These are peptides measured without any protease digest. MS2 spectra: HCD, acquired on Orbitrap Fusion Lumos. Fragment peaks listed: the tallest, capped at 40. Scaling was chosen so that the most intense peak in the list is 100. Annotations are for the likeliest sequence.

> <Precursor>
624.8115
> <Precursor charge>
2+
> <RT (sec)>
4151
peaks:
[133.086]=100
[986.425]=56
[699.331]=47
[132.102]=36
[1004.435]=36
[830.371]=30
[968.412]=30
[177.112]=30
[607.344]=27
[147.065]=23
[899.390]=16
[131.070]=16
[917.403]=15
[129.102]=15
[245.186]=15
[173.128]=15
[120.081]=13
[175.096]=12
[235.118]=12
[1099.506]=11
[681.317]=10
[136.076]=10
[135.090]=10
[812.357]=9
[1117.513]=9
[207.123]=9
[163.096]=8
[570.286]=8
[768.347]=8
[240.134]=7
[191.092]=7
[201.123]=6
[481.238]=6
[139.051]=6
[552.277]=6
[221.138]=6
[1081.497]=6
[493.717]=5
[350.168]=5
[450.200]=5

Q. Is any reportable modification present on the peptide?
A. Yes. To be listed: cyclisation to pyroglutamate on the N-terminus.

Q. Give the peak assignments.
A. 132.102 y1, 245.186 y2, 240.134 b2, 570.286 b6, 699.331 b7, 350.168 b7^2, 830.371 b8, 917.403 b9, 1004.435 b10, 1117.513 b11, 481.238 b5-H2O, 552.277 b6-H2O, 681.317 b7-H2O, 812.357 b8-H2O, 899.390 b9-H2O, 450.200 b9-H2O^2, 986.425 b10-H2O, 493.717 b10-H2O^2, 1099.506 b11-H2O, 173.128 int. SI-CO, 201.123 int. SI

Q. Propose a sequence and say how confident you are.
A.
1. [Gln->pyro-Glu]-QKTGTAEMSSIL, probability 0.99

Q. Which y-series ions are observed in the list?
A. y1 and y2.

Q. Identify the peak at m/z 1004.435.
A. The signal at m/z 1004.435 is annotated b10: the first 10 residues (QKTGTAEMSS), charge 1+.

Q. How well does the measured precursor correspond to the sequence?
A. The m/z should be 624.8107 in theory, so the error is +1.4 ppm.